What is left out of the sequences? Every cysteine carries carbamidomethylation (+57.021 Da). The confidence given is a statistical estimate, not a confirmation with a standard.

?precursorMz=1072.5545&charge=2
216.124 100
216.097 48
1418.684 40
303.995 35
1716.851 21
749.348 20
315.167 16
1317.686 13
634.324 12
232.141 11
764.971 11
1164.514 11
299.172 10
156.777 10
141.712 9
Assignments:
* 634.324 = y5
* 749.348 = y6 +D
* 1418.684 = y12
* 1716.851 = y15 +GQI
* 216.097 = b2 +QS
* 315.167 = b3 +V
* 299.172 = int. LGQ
Putative peptide: QSVLGQITNIQNVDMDQLK, 0.90
PTMs: none | Formula: C90H154N26O32S | Calculated monoisotopic mass: 2143.0943 Da | Precursor mass error: +0.1 ppm | Bonds covered: 6 of 18 | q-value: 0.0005 | Protein match: Complexin-3-like isoform X1 (cplx3a, D2K289) | Protein positions: 117-135 | Protein's organism: Danio rerio | Observed mass: 2143.094 Da | Residues the ladder does not order: Q1-S2, G5-I7, T8-V13, M15-K19

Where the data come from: Sample origin: Danio rerio. For digestion, trypsin was used. Spectra were recorded on Q Exactive HF using HCD fragmentation.